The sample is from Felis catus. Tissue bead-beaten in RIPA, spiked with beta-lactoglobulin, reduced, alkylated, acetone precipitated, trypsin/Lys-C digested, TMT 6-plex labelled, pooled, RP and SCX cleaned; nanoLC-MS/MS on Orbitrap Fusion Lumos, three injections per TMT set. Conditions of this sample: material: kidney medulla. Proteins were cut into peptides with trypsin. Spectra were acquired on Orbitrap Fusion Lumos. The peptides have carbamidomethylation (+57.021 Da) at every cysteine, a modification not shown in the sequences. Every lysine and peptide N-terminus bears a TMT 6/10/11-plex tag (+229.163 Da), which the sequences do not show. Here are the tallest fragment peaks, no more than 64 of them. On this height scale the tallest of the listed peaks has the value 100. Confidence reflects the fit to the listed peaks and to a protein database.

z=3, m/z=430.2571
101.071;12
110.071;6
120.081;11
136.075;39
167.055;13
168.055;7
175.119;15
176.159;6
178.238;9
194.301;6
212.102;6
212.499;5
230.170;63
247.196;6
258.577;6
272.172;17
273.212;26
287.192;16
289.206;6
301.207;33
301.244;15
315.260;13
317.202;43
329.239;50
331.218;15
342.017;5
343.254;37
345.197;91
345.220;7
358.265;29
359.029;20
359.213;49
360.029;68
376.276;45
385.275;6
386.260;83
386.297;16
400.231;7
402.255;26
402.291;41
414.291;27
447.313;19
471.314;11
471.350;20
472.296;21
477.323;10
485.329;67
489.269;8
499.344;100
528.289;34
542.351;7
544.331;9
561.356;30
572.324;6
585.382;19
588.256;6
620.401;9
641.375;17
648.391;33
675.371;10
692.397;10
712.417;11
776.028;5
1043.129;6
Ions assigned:
175.119  y1 +R
272.172  y2 +P
400.231  y3 +Q
528.289  y4 +Q
641.375  y5 +L
301.207  b1 +A
414.291  b2 +I
485.329  b3 +A
648.391  b4 +Y
273.212  a1
386.297  a2
620.401  a4
101.071  imm(Q)
136.075  imm(Y)
230.170  whole tag
Rank 1: AIAYLQQPR (confidence 0.99)
Theoretical neutral mass: 1287.7502 Da
Error: -0.6 ppm
Explained intensity: 28%
Bonds covered: 8 of 8
Species: Felis catus
Observed mass: 1287.749 Da
Order taken from the database: none